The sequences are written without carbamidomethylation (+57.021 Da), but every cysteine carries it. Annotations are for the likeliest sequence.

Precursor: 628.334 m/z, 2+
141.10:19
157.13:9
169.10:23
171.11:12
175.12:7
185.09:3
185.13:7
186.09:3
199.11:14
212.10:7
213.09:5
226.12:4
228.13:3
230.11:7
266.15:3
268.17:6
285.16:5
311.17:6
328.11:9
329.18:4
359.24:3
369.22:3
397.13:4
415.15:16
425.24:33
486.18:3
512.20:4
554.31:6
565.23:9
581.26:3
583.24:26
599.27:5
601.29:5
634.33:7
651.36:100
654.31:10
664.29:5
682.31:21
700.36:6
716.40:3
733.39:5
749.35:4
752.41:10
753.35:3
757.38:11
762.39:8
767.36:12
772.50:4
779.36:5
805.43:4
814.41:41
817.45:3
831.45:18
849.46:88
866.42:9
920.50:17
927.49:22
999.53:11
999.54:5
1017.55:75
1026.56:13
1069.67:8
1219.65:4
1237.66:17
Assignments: y8 814.41; b4-NH3 425.24; y9 927.49; y10 1026.56; y7 757.38; b2 230.11; y1 175.12; b2-H2O 212.10; y6 700.36; b3-H2O 311.17; b2-NH3 213.09; b3 329.18; y3 359.24
What it could be:
#1 QTVLGGPEDALR	confident, 99%
Bonds covered: 7 of 11
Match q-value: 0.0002
Organism: Streptomyces rimosus
Observed mass: 1254.653 Da

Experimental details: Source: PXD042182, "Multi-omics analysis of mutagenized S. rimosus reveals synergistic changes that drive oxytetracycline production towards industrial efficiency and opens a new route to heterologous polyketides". The sample material stems from Streptomyces rimosus subsp. rimosus. Experimental condition: material: cells. Digested with trypsin. Instrument = Q Exactive HF. Fragments with a clear isotope pattern were recalculated as singly charged ions.